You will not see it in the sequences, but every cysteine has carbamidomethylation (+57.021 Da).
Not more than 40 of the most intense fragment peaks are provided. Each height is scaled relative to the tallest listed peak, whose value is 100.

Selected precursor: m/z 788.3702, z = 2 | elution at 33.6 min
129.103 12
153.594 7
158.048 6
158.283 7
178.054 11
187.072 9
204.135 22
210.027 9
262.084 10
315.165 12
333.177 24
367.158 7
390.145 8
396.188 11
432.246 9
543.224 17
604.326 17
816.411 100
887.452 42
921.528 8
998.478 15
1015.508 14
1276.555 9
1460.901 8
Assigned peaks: [(129.103, "y(1)-H2O"), (187.072, "b(2)"), (204.135, "y(2)"), (262.084, "NM[Oxidation] internal"), (315.165, "y(3)-H2O"), (333.177, "y(3)"), (390.145, "NM[Oxidation]Q internal"), (396.188, "b(4)-H2O"), (432.246, "y(4)"), (543.224, "b(5)-H2O"), (604.326, "y(6)"), (816.411, "y(8)"), (887.452, "y(9)"), (998.478, "y(10)-NH3"), (1015.508, "y(10)")]
Best hit: EGLNM[Oxidation]QAPDATVEGK, 0.99
Bond coverage: 8 of 14
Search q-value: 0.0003
Order not shown by the fragments: E1-G2, L3-M5, P8-D9, A10-T11, G14-K15

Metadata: The peptides result from digestion with trypsin. The peptide ions were fragmented by HCD; the mass spectrometer was Q Exactive.